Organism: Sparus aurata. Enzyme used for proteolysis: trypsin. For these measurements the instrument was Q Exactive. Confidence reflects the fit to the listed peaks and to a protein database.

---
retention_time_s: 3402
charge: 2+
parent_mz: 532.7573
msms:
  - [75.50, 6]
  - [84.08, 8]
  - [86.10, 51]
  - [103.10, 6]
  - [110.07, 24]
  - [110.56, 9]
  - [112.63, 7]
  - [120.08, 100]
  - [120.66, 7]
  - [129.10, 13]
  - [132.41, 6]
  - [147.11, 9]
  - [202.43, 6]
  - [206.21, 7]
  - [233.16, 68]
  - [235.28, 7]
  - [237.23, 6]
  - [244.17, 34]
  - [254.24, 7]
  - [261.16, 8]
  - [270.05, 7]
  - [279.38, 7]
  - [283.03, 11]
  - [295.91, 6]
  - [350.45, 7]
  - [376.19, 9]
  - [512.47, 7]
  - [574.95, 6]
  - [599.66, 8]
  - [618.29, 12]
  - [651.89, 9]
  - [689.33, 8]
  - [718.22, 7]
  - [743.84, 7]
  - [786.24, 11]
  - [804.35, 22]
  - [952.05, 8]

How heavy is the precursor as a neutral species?
M = (m/z − 1.00728) × 2 = 1063.500 Da.

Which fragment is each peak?
120.08 immonium F; 233.16 a2; 86.10 immonium L/I; 244.17 y2; 804.35 y8; 129.10 y1-H2O; 618.29 y6; 147.11 y1; 376.19 b3; 689.33 y7; 84.08 immonium K-NH3; 261.16 b2

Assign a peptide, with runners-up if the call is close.
* FLDAGGEMPK: 99%

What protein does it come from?
Protein disulfide-isomerase (LOC115582785, A0A671XCS0), residues 505 to 514.

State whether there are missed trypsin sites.
There are none.